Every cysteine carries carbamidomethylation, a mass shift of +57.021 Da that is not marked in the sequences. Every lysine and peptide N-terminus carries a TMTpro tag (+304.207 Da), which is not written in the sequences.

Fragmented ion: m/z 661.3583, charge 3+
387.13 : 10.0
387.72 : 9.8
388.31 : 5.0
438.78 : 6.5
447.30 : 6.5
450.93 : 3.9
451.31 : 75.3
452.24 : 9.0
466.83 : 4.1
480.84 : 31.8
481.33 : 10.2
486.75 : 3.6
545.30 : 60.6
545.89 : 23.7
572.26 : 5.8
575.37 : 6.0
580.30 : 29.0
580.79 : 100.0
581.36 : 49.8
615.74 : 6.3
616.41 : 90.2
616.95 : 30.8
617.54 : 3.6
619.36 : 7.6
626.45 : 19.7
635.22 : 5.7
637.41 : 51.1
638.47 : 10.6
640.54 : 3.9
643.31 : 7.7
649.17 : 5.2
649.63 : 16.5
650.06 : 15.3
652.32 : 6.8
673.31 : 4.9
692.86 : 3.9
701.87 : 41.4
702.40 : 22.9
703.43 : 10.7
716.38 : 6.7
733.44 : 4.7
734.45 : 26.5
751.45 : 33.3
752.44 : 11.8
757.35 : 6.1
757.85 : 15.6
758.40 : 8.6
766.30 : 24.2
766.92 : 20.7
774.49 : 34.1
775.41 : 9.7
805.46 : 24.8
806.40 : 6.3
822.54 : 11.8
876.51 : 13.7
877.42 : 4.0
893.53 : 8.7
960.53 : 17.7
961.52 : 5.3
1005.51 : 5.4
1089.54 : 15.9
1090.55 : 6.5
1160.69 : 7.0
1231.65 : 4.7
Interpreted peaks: 451.31 [y1 +K], 580.30 [y2 +E], 637.41 [y3 +G], 751.45 [y4 +N], 822.54 [y5 +A], 893.53 [y6 +A], 447.30 [y6^2], 640.54 [y9^2 +AWE], 575.37 [b4], 774.49 [b6 +QA], 960.53 [b7 +W], 480.84 [b7^2], 1089.54 [b8 +E], 545.30 [b8^2], 1160.69 [b9 +A], 580.79 [b9^2], 1231.65 [b10 +A], 616.41 [b10^2], 673.31 [b11^2 +N], 701.87 [b12^2 +G], 766.30 [b13^2 +E], 619.36 [y3-H2O], 733.44 [y4-H2O], 734.45 [y4-NH3], 805.46 [y5-NH3], 876.51 [y6-NH3], 1005.51 [y7-NH3], 692.86 [b12-H2O^2], 452.24 [y1 13C], 638.47 [y3 13C], 752.44 [y4 13C], 775.41 [b6 13C], 806.40 [y5-NH3 13C], 877.42 [y6-NH3 13C], 961.52 [b7 13C], 1090.55 [b8 13C]
Sequence: GGGVQAWEAANGEK, 99%
Modifications: only the fixed ones | Matched intensity: 70% | Bond coverage: 10 of 13 | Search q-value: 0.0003 | Protein: Serine/threonine-protein kinase AfsK (KY5_3525c, A0A291QAN7) | Residues the ladder does not order: G1-V4

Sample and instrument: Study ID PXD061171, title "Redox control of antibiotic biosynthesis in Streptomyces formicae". Material from Streptomyces formicae was analysed. Cleavage enzyme: trypsin. The instrument in this experiment was Orbitrap Eclipse; ions were fragmented by CID. Fragment m/z values are accurate only to about 0.5.